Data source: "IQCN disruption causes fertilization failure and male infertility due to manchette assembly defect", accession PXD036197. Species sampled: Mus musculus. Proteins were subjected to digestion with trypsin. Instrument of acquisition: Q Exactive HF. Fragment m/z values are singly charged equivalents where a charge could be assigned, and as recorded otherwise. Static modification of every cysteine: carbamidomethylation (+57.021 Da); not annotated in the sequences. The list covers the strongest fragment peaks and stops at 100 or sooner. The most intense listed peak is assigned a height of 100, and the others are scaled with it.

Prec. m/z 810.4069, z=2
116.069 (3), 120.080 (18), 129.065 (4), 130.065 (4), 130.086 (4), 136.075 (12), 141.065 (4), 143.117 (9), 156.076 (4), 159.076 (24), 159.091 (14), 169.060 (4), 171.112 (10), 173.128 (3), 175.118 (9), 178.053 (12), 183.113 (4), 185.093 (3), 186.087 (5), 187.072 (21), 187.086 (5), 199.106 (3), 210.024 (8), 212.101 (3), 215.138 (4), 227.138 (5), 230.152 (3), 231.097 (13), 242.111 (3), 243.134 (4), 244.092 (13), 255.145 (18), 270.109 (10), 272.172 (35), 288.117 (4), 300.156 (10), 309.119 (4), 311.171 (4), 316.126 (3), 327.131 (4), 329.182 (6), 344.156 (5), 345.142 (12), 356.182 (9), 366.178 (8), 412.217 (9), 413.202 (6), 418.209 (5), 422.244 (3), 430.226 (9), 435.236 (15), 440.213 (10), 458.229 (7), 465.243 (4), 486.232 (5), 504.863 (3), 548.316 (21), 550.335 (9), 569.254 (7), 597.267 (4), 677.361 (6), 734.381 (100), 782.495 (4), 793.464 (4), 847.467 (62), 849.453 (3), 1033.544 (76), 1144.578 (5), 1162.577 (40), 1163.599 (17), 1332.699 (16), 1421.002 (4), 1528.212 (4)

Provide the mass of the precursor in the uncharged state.
It comes to 1618.799 Da, via (m/z − 1.00728) × 2.

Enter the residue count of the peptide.
Length: 14 residues.

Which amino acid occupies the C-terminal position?
R = arginine.

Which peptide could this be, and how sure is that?
TGQ[+0.9840]GLEWIGEIYPR
Chance of being right: 99%

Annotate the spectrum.
136.075	imm. Y
141.065	b2-H2O
143.117	int GL-CO
159.076	b2
159.091	imm. W
171.112	int GL
175.118	y1
187.072	int GQ[+0.9840]
215.138	int LE-CO
243.134	int LE
244.092	int GQ[+0.9840]G
255.145	y2-NH3
270.109	b3-H2O
272.172	y2
288.117	b3
300.156	int Q[+0.9840]GL
327.131	b4-H2O
345.142	b4
418.209	y3-NH3
430.226	a5
435.236	y3
440.213	b5-H2O
458.229	b5
486.232	int GLEW
548.316	y4
569.254	b6-H2O
677.361	y5
734.381	y6
847.467	y7
1033.544	y8
1144.578	y9-H2O
1162.577	y9
1332.699	y11

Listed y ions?
y1, y2, y3, y4, y5, y6, y7, y8, y9 and y11.

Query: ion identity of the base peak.
Identity of m/z 734.381: y6 - the last 6 residues (GEIYPR), charge 1+.

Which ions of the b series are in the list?
b2, b3, b4 and b5.

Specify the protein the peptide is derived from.
Immmunoglobulin heavy chain variable region (U5JE79), residues 29 to 42 (other genes whose proteins hold it: 7).